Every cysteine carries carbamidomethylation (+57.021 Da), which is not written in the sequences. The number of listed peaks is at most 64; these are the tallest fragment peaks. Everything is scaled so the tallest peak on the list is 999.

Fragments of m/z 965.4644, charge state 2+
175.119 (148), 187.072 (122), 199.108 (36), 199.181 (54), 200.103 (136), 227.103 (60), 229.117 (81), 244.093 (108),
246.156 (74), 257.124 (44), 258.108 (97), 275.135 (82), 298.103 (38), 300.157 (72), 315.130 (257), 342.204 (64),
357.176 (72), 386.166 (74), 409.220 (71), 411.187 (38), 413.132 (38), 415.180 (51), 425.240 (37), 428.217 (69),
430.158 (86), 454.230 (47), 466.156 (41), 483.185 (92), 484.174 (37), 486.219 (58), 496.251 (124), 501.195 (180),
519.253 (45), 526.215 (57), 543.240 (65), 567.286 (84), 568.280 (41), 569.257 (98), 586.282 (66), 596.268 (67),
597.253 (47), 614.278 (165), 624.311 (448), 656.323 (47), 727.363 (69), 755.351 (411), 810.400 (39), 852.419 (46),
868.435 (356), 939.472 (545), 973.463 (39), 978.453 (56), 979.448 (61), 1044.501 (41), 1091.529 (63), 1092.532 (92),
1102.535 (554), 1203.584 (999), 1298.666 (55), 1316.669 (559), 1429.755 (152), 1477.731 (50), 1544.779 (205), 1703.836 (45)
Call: ADAQDLLTYALMGASYAR (confidence 90%)
PTMs: none
Theoretical neutral mass: 1928.9302 Da
Share of listed intensity explained: 82%
Protein match: Phosphate acyltransferase (plsX, A1B363)
Species: Paracoccus denitrificans
Order not shown by the fragments: A1-D2
Labelled peaks:
y(11) 1203.584
y(12) 1316.669
y(10) 1102.535
y(9) 939.472
y(6) 624.311
y(7) 755.351
y(8) 868.435
internal DAQ 315.130
y(14) 1544.779
b(5) 501.195
b(6) 614.278
y(13) 1429.755
y(1) 175.119
internal AQ 200.103
y(4) 496.251
b(2) 187.072
internal QD 244.093
b(3) 258.108
b(5)-H2O 483.185
internal DAQD 430.158
y(5) 567.286
internal DL 229.117
b(4) 386.166
y(2) 246.156
internal QDL 357.176
y(3) 409.220
b(7) 727.363
internal AQDL 428.217
b(6)-H2O 596.268
a(6) 586.282
internal DLL 342.204
y(12)-H2O 1298.666
b(6)-NH3 597.253
b(10)-H2O 1044.501
b(9)-H2O 973.463
b(8)-H2O 810.400

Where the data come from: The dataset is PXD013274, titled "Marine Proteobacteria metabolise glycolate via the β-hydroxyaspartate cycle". Sample species: Paracoccus denitrificans PD1222. Sample details: strain: PD1222; material: cells; time: mid-exponential phase; extract: SDS lysate, tryptic peptides (SP3). The protein sample was treated with trypsin for digestion. Source instrument: Q Exactive.